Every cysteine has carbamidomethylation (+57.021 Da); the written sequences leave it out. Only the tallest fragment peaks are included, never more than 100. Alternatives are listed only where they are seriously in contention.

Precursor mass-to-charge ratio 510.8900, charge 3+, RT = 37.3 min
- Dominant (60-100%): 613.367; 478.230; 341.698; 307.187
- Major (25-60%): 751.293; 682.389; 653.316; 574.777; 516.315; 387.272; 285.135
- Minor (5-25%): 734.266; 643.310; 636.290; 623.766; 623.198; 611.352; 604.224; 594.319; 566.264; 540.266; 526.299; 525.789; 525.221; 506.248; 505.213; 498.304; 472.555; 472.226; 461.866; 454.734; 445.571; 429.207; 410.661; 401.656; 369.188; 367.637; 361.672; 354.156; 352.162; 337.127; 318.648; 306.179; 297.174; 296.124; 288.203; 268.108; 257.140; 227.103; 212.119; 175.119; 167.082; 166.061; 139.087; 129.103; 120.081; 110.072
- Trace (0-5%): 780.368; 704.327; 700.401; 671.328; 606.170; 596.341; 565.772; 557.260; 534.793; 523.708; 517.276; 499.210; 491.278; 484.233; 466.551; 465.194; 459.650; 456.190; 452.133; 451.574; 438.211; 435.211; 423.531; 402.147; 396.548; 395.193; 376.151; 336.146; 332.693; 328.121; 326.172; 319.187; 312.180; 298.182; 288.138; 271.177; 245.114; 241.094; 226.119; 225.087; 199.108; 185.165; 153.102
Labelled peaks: y1 +R at 175.119; y2 +L at 288.203; y3 +V at 387.272; y4 +E at 516.315; y5 +P at 613.367; y5++ at 307.187; y6 +S[Phospho] at 780.368; y7++ +K at 454.734; y9++ +GN at 540.266; y10++ +S[Phospho] at 623.766; y11+++ +H at 461.866; b2 +FH at 285.135; b3 +S[Phospho] at 452.133; b5 +GN at 623.198; b6 +K at 751.293; b6++ at 376.151; b7++ +S[Phospho] at 459.650; y2-NH3 at 271.177; y4-H2O at 498.304; y5-NH3 at 596.341; y5-H2O++ at 298.182; y6-H3PO4 at 682.389; y6-H3PO4++ at 341.698; y9-H3PO4++ at 491.278; y10-H3PO4++ at 574.777; y11-H3PO4++ at 643.310; b3-H3PO4 at 354.156; b5-H3PO4 at 525.221; b5-NH3 at 606.170; b6-H3PO4 at 653.316; b6-NH3 at 734.266; b6-NH3++ at 367.637; b7-H3PO4++ at 410.661; b9-H3PO4++ at 523.708; a2 at 257.140; precursor-H3PO4+++ at 478.230; precursor-NH3+++ at 505.213; PE-CO internal at 199.108; PE internal at 227.103; PEV internal at 326.172; immonium H at 110.072; immonium F at 120.081
Top hit: FHS[Phospho]GNKS[Phospho]PEVLR, high
Mass error: +3.4 ppm | Matched intensity: 69% | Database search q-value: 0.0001 | Taxon: Mus musculus | Order not fixed by the main ion series: G4-N5

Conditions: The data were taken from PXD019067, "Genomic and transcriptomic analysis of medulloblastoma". The biological material was derived from Mus musculus. The study asks how loss of the nuclear-envelope phosphatase CTDNEP1 drives MYC-amplified medulloblastoma. Label-free phosphoproteomics compared primary cerebellar neural progenitor cells from Ctdnep1 conditional knockout mice with control mice to find candidate CTDNEP1 substrates. Recorded for this sample: material: cerebellar neural progenitor cells (primary culture); extract: phosphopeptides. Cleaved with trypsin. Spectrometer: LTQ Orbitrap Elite.